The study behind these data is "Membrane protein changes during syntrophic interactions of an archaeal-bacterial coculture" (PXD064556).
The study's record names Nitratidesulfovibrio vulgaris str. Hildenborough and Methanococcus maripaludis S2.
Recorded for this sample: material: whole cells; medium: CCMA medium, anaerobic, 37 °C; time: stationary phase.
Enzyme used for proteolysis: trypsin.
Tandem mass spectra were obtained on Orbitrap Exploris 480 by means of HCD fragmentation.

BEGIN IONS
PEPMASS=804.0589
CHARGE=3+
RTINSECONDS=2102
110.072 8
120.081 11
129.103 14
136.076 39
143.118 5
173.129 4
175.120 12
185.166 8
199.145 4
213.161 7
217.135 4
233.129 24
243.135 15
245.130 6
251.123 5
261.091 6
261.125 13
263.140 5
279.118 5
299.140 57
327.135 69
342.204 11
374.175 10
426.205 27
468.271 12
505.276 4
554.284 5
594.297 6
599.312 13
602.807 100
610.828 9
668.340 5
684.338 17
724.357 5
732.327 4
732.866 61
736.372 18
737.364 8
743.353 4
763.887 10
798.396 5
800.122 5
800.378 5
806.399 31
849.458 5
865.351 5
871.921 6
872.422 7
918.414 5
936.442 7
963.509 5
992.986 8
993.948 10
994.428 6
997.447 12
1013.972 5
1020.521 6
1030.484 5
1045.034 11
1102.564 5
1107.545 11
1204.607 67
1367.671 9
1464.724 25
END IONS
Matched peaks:
- 175.120: y1 +R
- 468.271: y4 +GHV
- 599.312: y5 +M
- 736.372: y6 +H
- 849.458: y7 +I
- 1020.521: y9 +GN
- 1107.545: y10 +S
- 554.284: y10 2+
- 1204.607: y11 +P
- 602.807: y11 2+
- 1367.671: y12 +Y
- 684.338: y12 2+
- 1464.724: y13 +P
- 732.866: y13 2+
- 806.399: y14 2+ +F
- 871.921: y15 2+ +M
- 936.442: y16 2+ +E
- 992.986: y17 2+ +L
- 327.135: b2 +YY
- 426.205: b3 +V
- 594.297: y11-NH3 2+
- 724.357: y13-NH3 2+
- 299.140: a2
- 185.166: VL-CO internal
- 213.161: VL internal
- 217.135: FP-CO internal
- 233.129: PY-CO internal
- 243.135: LE internal
- 245.130: FP internal
- 251.123: MF-CO internal
- 261.091: EM internal
- 261.125: PY internal
- 263.140: YV internal
- 279.118: MF internal
- 342.204: VLE internal
- 374.175: LEM internal
- 110.072: imm H
- 120.081: imm F
- 136.076: imm Y
- 872.422: y15 2+ isotope
Candidate peptides:
  YYVLEMFPYPSGNIHMGHVR | near certain, 99%
Modified residues: none
Precursor mass error: +6.2 ppm
Matched intensity: 83%
Cleavages seen: 15 of 19
Protein: Leucine--tRNA ligase (leuS, Q72CT7)
Residues: 33-52
Protein's organism: Nitratidesulfovibrio vulgaris
Order not fixed by the main ion series: G12-N13, G17-V19